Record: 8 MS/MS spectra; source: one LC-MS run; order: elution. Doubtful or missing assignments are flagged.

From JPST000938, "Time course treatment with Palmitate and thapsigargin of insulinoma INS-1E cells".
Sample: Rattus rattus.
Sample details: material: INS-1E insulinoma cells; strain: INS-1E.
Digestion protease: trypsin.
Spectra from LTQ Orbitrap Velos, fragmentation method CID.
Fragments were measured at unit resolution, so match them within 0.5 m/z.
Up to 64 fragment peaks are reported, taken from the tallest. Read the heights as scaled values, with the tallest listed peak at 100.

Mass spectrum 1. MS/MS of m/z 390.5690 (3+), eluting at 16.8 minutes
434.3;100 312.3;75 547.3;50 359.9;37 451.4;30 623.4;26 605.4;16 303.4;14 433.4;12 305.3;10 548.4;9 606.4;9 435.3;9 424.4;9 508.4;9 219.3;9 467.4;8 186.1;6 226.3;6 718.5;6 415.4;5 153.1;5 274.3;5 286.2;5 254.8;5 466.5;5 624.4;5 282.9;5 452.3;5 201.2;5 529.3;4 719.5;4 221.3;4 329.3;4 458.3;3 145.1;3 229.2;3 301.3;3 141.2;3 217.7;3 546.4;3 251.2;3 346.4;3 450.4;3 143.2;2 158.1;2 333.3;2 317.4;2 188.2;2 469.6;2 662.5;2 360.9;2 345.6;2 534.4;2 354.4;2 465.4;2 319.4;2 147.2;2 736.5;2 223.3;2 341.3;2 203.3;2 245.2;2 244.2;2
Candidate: [iTRAQ8plex]-QGGGGGK[iTRAQ8plex] picked at isotope +1
Reliability: fairly high, 85%
Also possible: [iTRAQ8plex]-GGAGGGGK[iTRAQ8plex] picked at isotope +1 (very low, 5%)
Another sequence also explains some of the peaks.
Precursor neutral mass: 1168.685 Da (M+1 peak); Order not shown by the fragments: none
Assigned peaks, taking the likeliest candidate: 434.3 = y1-NH3 | 547.3 = b3 | 359.9 = b6^2 | 451.4 = y1 | 605.4 = y4-NH3 | 433.4 = b1 or y1-H2O | 548.4 = b3 iso1 | 435.3 = y1-NH3 iso1 | 508.4 = y2 | 718.5 = b6 | 452.3 = y1 iso1 | 736.5 = y6

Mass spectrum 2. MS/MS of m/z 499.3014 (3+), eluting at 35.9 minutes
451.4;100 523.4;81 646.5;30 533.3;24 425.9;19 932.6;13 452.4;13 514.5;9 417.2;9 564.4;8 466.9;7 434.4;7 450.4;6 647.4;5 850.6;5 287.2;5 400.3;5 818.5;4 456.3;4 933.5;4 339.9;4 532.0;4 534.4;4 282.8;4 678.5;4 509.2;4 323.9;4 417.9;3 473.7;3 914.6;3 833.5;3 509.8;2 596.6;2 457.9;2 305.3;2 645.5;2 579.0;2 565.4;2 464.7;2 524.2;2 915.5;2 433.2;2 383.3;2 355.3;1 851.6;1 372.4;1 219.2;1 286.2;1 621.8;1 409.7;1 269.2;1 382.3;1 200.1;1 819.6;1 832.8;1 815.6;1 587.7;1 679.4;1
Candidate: [iTRAQ8plex]-EVIN[Deamidated]GNIK[iTRAQ8plex]
Reliability: fairly high, 95%
Precursor neutral mass: 1494.882 Da; Order not shown by the fragments: N4-G5
Assigned peaks: 451.4 = y1 | 523.4 = b7^2 | 646.5 = b3 | 533.3 = b2 | 425.9 = y5^2 | 932.6 = b6 | 452.4 = y1 iso1 | 514.5 = b7-H2O^2 | 417.2 = y5-NH3^2 or y5-H2O^2 | 564.4 = y2 | 466.9 = b6^2 | 647.4 = b3 iso1 | 850.6 = y5 | 818.5 = b5 | 933.5 = b6 iso1 | 339.9 = y3^2 | 532.0 = y7^2 | 534.4 = b2 iso1 | 282.8 = y2^2 | 678.5 = y3 | 914.6 = b6-H2O | 833.5 = y5-NH3 | 457.9 = b6-H2O^2 | 565.4 = y2 iso1 | 851.6 = y5 iso1 | 819.6 = b5 iso1 | 679.4 = y3 iso1

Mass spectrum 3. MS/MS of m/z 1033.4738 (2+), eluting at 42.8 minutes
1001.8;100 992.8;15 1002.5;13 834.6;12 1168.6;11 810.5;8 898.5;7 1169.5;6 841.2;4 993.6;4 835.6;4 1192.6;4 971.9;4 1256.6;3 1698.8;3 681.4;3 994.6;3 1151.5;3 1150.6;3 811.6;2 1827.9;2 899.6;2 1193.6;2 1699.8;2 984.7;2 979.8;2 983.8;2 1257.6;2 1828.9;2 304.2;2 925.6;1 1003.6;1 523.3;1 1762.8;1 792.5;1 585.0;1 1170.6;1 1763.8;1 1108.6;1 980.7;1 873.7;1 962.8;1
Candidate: [iTRAQ8plex]-W[Dioxidation]M[Oxidation]IDSRDEFTEER
Reliability: low, 40%
Also possible: something else (low, 60%)
Precursor neutral mass: 2064.933 Da
Assigned peaks: 1168.6 = y9 | 810.5 = y6 | 898.5 = b4 | 1169.5 = y9 iso1 | 1256.6 = b7 | 681.4 = y5 | 1151.5 = y9-NH3 | 1150.6 = y9-H2O | 811.6 = y6 iso1 | 899.6 = b4 iso1 | 1257.6 = b7 iso1 | 304.2 = y2 | 1762.8 = b11 | 1763.8 = b11 iso1

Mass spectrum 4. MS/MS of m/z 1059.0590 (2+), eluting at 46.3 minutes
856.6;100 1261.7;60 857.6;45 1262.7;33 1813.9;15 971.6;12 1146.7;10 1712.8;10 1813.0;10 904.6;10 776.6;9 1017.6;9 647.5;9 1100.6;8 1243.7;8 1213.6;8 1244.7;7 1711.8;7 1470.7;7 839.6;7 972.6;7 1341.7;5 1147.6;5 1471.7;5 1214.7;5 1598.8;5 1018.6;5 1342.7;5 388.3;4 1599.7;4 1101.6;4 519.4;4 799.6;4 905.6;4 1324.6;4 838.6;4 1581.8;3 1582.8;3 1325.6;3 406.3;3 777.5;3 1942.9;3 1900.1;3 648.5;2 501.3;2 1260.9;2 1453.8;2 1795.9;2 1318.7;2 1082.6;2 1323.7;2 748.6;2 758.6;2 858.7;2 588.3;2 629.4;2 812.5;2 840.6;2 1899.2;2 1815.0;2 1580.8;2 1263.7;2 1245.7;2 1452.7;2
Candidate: [iTRAQ8plex]-TLQEQLEN[Deamidated]GPNTQLAR
Reliability: high, 99%
Precursor neutral mass: 2116.103 Da; Order not shown by the fragments: P10-N11, T12-R16
Assigned peaks: 856.6 = y8 | 1261.7 = b8 | 857.6 = y8 iso1 | 1262.7 = b8 iso1 | 971.6 = y9 | 1146.7 = b7 | 904.6 = b5 | 776.6 = b4 | 1017.6 = b6 | 647.5 = b3 | 1100.6 = y10 | 1243.7 = b8-H2O | 1213.6 = y11 | 1711.8 = y15 | 1470.7 = y13 | 972.6 = y9 iso1 | 1341.7 = y12 | 1147.6 = b7 iso1 | 1471.7 = y13 iso1 | 1214.7 = y11 iso1 | 1598.8 = y14 | 1018.6 = b6 iso1 | 1342.7 = y12 iso1 | 1599.7 = y14 iso1 | 1101.6 = y10 iso1 | 519.4 = b2 | 799.6 = y7 | 905.6 = b5 iso1 | 1324.6 = y12-NH3 | 838.6 = y8-H2O | 1581.8 = y14-NH3 | 1582.8 = y14-NH3 iso1 | 1325.6 = y12-NH3 iso1 | 406.3 = b1 | 777.5 = b4 iso1 | 648.5 = b3 iso1 | 501.3 = b2-H2O | 1453.8 = y13-NH3 | 1318.7 = b9 | 1082.6 = y10-H2O | 1323.7 = y12-H2O | 588.3 = y5 | 629.4 = b3-H2O | 1580.8 = y14-H2O | 1452.7 = y13-H2O

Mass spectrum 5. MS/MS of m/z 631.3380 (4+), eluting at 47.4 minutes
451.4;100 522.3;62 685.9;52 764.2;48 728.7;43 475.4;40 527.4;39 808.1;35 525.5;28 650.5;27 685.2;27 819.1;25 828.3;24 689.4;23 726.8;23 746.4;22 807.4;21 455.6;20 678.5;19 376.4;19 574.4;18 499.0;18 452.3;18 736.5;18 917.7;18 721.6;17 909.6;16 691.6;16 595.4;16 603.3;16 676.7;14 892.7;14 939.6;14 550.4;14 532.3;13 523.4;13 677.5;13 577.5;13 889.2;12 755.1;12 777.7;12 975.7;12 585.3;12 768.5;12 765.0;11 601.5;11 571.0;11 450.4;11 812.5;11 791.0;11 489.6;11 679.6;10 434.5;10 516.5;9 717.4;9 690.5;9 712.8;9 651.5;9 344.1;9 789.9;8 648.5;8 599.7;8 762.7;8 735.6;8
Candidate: [iTRAQ8plex]-AVVN[Deamidated]GYSASDTVGAGFAQAK[iTRAQ8plex]
Reliability: fairly high, 90%
Precursor neutral mass: 2521.323 Da; Order not shown by the fragments: S7-A8, D10-T11, G13-F16
Assigned peaks: 451.4 = y1 | 522.3 = y2 | 685.9 = b11^2 | 764.2 = y13^2 or b13^2 | 728.7 = y12^2 | 475.4 = b2 | 527.4 = y8^2 | 650.5 = y3 | 685.2 = y11^2 | 689.4 = b4 | 746.4 = b5 | 807.4 = y14^2 | 376.4 = b1 | 574.4 = b3 | 452.3 = y1 iso1 | 917.7 = y16^2 | 721.6 = y4 | 909.6 = b6 | 523.4 = y2 iso1 | 889.2 = y15^2 | 690.5 = b4 iso1 | 651.5 = y3 iso1 | 735.6 = b12^2

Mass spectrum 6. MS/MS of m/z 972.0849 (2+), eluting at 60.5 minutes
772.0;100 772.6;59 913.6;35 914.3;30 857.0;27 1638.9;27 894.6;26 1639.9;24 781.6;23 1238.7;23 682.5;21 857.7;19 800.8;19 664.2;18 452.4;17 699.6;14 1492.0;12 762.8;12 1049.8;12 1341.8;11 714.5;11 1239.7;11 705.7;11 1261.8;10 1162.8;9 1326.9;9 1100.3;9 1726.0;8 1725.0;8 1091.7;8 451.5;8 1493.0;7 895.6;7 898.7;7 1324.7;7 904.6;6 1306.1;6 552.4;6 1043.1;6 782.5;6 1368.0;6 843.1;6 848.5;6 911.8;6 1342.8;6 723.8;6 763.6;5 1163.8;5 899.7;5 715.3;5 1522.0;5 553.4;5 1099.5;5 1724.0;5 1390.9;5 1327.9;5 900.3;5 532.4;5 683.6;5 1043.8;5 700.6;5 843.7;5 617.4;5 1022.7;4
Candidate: [iTRAQ8plex]-FTEVLK[iTRAQ8plex]TN[Deamidated]GLLV
Reliability: high, 98%
Precursor neutral mass: 1942.155 Da; Order not shown by the fragments: none
Assigned peaks: 772.0 = b8^2 | 913.6 = b11^2 | 857.0 = b10^2 | 894.6 = b5 | 781.6 = b4 | 682.5 = b3 | 800.8 = b9^2 | 664.2 = b6^2 | 452.4 = b1 | 1492.0 = y11 | 1049.8 = y7 | 714.5 = b7^2 | 705.7 = b7-H2O^2 | 1261.8 = y9 | 1162.8 = y8 | 1326.9 = b6 | 1493.0 = y11 iso1 | 895.6 = b5 iso1 | 782.5 = b4 iso1 | 1163.8 = y8 iso1 | 553.4 = b2 | 1390.9 = y10 | 1327.9 = b6 iso1 | 683.6 = b3 iso1 | 617.4 = y6

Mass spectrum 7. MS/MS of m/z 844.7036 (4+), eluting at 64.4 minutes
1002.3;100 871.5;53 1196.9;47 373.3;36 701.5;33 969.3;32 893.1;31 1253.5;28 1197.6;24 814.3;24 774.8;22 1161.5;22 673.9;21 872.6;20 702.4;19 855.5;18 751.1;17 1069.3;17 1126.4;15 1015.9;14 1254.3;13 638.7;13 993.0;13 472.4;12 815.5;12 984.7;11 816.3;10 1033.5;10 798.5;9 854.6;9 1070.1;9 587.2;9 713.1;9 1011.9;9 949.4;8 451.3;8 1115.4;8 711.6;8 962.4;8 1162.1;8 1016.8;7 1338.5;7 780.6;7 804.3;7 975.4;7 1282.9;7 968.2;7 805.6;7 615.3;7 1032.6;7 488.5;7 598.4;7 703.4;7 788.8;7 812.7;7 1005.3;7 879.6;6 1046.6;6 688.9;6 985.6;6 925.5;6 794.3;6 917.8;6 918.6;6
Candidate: [iTRAQ8plex]-NC[Carbamidomethyl]P[Oxidation]LIDLEAPSLLHQDLAALGINDVPTR
Reliability: medium, 70%
Also possible: something else (very low, 30%)
Precursor neutral mass: 3374.785 Da
Assigned peaks: 871.5 = y8 | 1196.9 = b19^2 | 373.3 = y3 | 701.5 = y6 | 1253.5 = b20^2 | 814.3 = y7 or y23-H2O^3 | 1161.5 = b18^2 | 872.6 = y8 iso1 | 702.4 = y6 iso1 | 1069.3 = b16^2 | 1015.9 = y19^2 | 472.4 = y4 | 984.7 = y9 | 1033.5 = b6 | 854.6 = y8-NH3 | 587.2 = y5 | 1011.9 = b15^2 | 1338.5 = b22^2 | 805.6 = b4 | 985.6 = y9 iso1

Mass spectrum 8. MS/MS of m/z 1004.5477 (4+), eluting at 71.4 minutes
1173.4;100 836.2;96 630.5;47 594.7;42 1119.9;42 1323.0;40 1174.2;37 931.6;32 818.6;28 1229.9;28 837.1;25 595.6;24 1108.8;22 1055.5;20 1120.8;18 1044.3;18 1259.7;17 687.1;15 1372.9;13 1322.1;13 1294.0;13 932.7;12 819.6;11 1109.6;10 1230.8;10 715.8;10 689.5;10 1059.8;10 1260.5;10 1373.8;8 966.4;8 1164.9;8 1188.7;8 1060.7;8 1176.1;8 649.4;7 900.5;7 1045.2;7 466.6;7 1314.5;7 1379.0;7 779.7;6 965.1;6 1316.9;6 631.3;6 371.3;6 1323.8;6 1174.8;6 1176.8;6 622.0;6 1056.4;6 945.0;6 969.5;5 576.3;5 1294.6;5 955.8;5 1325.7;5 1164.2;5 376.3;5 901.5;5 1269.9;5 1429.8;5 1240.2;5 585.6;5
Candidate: [iTRAQ8plex]-AAELEIQEALGQLEEP[Oxidation]ALLISC[Carbamidomethyl]AGATDHLLSK[iTRAQ8plex]
Reliability: very low, 20%
Also possible: [iTRAQ8plex]-AAELEIQEALGQLEEPALLISC[Carbamidomethyl]AGATDH[Oxidation]LLSK[iTRAQ8plex] (very low, 10%); something else (medium, 70%)
Positional isomers that this scan does not fully resolve.
Precursor neutral mass: 4014.162 Da
Assigned peaks, taking the likeliest candidate: 1173.4 = y19^2 | 836.2 = b13^2 | 630.5 = b9^2 | 594.7 = y8^2 or b8^2 | 931.6 = b6 | 818.6 = b5 | 1229.9 = y20^2 | 1108.8 = y18^2 | 1044.3 = y17^2 | 1259.7 = b9 | 687.1 = b10^2 | 1372.9 = b10 | 1322.1 = y22^2 | 1294.0 = y21^2 | 932.7 = b6 iso1 | 819.6 = b5 iso1 | 689.5 = b4 | 1059.8 = b7 | 1260.5 = b9 iso1 | 1373.8 = b10 iso1 | 1060.7 = b7 iso1 | 1379.0 = y23^2 | 1316.9 = y10 | 576.3 = b3 | 1164.2 = y19-H2O^2 | 376.3 = b1 | 1429.8 = b11